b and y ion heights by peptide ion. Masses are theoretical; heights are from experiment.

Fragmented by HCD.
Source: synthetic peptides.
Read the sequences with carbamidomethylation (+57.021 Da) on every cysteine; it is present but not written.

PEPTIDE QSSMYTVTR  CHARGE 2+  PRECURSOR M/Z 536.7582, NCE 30
1. Mz 175.119 Int 0.331 (y1)
2. Mz 216.098 Int 0.150 (b2)
3. Mz 276.167 Int 0.164 (y2)
4. Mz 375.235 Int 0.147 (y3)
5. Mz 476.283 Int 0.592 (y4)
6. Mz 639.346 Int 1.000 (y5)
7. Mz 770.387 Int 0.263 (y6)
8. Mz 857.419 Int 0.430 (y7)
9. Mz 944.451 Int 0.221 (y8)

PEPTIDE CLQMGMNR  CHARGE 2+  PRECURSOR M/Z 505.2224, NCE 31
1. Mz 175.119 Int 0.116 (y1)
2. Mz 239.116 Int 0.097 (y4++)
3. Mz 274.122 Int 0.327 (b2)
4. Mz 289.162 Int 0.052 (y2)
5. Mz 368.665 Int 0.009 (y6++)
6. Mz 402.181 Int 0.214 (b3)
7. Mz 420.202 Int 0.038 (y3)
8. Mz 477.224 Int 0.441 (y4)
9. Mz 533.221 Int 0.013 (b4)
10. Mz 590.242 Int 0.014 (b5)
11. Mz 608.264 Int 0.591 (y5)
12. Mz 736.323 Int 1.000 (y6)
13. Mz 849.407 Int 0.096 (y7)

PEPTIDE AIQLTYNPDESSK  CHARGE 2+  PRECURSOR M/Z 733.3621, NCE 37
1. Mz 147.113 Int 0.245 (y1)
2. Mz 185.128 Int 0.385 (b2)
3. Mz 234.145 Int 0.117 (y2)
4. Mz 313.187 Int 0.537 (b3)
5. Mz 321.177 Int 0.273 (y3)
6. Mz 450.219 Int 0.265 (y4)
7. Mz 565.246 Int 0.094 (y5)
8. Mz 662.299 Int 1.000 (y6)
9. Mz 776.342 Int 0.276 (y7)
10. Mz 939.405 Int 0.214 (y8)
11. Mz 1040.453 Int 0.309 (y9)
12. Mz 1153.537 Int 0.172 (y10)

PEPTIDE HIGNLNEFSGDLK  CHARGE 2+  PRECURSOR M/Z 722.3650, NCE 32
1. Mz 147.113 Int 0.324 (y1)
2. Mz 251.150 Int 1.000 (b2)
3. Mz 260.197 Int 0.578 (y2)
4. Mz 308.172 Int 0.063 (b3)
5. Mz 375.224 Int 0.058 (y3)
6. Mz 389.696 Int 0.032 (b7++)
7. Mz 422.215 Int 0.113 (b4)
8. Mz 432.245 Int 0.135 (y4)
9. Mz 463.230 Int 0.011 (b8++)
10. Mz 506.746 Int 0.013 (b9++)
11. Mz 519.277 Int 0.259 (y5)
12. Mz 535.299 Int 0.109 (b5)
13. Mz 649.342 Int 0.088 (b6)
14. Mz 653.836 Int 0.016 (y12++)
15. Mz 666.346 Int 0.222 (y6)
16. Mz 778.384 Int 0.173 (b7)
17. Mz 795.388 Int 0.099 (y7)
18. Mz 909.431 Int 0.169 (y8)
19. Mz 925.453 Int 0.102 (b8)
20. Mz 1012.485 Int 0.040 (b9)
21. Mz 1022.515 Int 0.092 (y9)
22. Mz 1069.506 Int 0.025 (b10)
23. Mz 1136.558 Int 0.071 (y10)
24. Mz 1184.533 Int 0.432 (b11)
25. Mz 1193.580 Int 0.990 (y11)
26. Mz 1297.617 Int 0.067 (b12)
27. Mz 1306.664 Int 0.237 (y12)

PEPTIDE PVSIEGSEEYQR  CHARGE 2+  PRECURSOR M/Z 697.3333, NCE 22
1. Mz 175.119 Int 0.175 (y1)
2. Mz 197.128 Int 0.808 (b2)
3. Mz 284.160 Int 0.442 (b3)
4. Mz 397.245 Int 0.244 (b4)
5. Mz 466.241 Int 0.083 (y3)
6. Mz 526.287 Int 0.428 (b5)
7. Mz 583.309 Int 0.166 (b6)
8. Mz 595.283 Int 0.279 (y4)
9. Mz 599.273 Int 0.141 (y10++)
10. Mz 648.807 Int 0.055 (y11++)
11. Mz 670.341 Int 0.092 (b7)
12. Mz 724.326 Int 0.158 (y5)
13. Mz 811.358 Int 0.169 (y6)
14. Mz 868.380 Int 0.716 (y7)
15. Mz 997.422 Int 0.526 (y8)
16. Mz 1110.506 Int 0.178 (y9)
17. Mz 1197.538 Int 1.000 (y10)